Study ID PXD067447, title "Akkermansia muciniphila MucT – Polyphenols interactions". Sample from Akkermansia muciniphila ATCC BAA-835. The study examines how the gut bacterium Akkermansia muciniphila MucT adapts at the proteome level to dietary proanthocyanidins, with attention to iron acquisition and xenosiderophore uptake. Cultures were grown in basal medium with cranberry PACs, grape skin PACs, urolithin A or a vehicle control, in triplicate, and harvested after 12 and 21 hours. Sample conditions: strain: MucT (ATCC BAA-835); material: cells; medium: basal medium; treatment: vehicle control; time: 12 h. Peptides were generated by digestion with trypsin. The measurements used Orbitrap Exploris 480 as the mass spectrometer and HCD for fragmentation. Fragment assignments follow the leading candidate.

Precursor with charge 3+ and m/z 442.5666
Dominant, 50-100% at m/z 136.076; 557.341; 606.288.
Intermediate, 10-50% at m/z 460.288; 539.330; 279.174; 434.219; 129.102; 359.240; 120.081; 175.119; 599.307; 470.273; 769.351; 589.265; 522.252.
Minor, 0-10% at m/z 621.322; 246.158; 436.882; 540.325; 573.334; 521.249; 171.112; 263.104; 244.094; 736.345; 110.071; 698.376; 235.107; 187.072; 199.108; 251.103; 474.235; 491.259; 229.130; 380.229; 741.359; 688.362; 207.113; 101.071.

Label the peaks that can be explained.
imm Q 101.071 | imm F 120.081 | imm Y 136.076 | y1 175.119 | b2-NH3 199.108 | int. SF-CO 207.113 | y2-NH3 229.130 | int. SF 235.107 | int. QD 244.094 | y2 246.158 | y5²⁺ 279.174 | y3 359.240 | y4 460.288 | b4-NH3 474.235 | b4 491.259 | y5-H2O 539.330 | y5 557.341 | b5-NH3 589.265 | b5 606.288 | a6 741.359 | b6 769.351

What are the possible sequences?
1) KSFQDYPTIAR (confidence 99%)

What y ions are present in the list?
y1, y2, y3, y4 and y5.

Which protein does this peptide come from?
DUF4340 domain-containing protein (Amuc_0006, B2UL64), residues 382 to 392.

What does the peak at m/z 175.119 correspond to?
Ion y1 is the peak at m/z 175.119: the last residue (R), charge 1+.